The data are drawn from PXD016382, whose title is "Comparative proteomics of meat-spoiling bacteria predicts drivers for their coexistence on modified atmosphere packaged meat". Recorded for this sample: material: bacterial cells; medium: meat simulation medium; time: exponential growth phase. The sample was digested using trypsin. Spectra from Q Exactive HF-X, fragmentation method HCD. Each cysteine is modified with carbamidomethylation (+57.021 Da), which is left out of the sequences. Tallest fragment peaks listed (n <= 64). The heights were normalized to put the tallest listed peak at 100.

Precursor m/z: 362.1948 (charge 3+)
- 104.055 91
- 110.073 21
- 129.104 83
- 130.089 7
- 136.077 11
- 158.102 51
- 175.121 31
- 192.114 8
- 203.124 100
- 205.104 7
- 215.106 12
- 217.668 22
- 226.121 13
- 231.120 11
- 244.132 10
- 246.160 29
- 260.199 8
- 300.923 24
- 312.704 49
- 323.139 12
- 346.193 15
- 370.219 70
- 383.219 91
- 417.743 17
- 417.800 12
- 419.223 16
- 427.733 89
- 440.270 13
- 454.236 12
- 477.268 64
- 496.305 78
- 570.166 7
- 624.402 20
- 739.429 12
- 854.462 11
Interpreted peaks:
imm(M): 104.055
imm(H): 110.073
y1: 175.121
y3(2+): 192.114
a2: 203.124
internal-VD: 215.106
b2: 231.120
internal-DK: 244.132
y2: 246.160
y5(2+): 312.704
y6(2+): 370.219
y3: 383.219
y7-NH3(2+): 419.223
y7(2+): 427.733
y8(2+): 477.268
y4: 496.305
y5: 624.402
y6: 739.429
y7: 854.462
Peptide: MVDDKLHAR
Match confidence: 80%
Alternative assignments: MVDDKIHAR (confidence 15%)
Leucine and isoleucine cannot be told apart here.
Observed mass: 1083.563 Da